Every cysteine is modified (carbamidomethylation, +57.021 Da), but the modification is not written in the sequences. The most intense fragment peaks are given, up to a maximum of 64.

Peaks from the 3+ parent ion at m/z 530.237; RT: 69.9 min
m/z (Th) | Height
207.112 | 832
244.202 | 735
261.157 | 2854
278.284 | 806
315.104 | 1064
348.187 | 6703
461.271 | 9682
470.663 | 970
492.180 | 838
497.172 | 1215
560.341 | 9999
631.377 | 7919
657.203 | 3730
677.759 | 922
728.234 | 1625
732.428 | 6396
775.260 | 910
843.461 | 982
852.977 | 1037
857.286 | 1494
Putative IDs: {"FSM[Oxidation]DCAETAVLSNK": 0.99}
Modified residues: oxidation on M3
Chemical formula: C65H105N17O25S2
Calculated mass: 1587.6909 Da
Share of listed intensity explained: 88%
Cleavages seen: 9 of 13
Taxon: Homo sapiens
Stretches of unproven order: F1-D4, N13-K14
Peaks accounted for:
261.157	y2
348.187	y3
461.271	y4
560.341	y5
631.377	y6
732.428	y7
497.172	b4
657.203	b5
728.234	b6
857.286	b7
843.461	y8-H2O
207.112	a2

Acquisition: The origin of the sample is Homo sapiens. The sample: material: cerebrospinal fluid microvesicles. The peptides result from digestion with trypsin. Fragmentation type: HCD.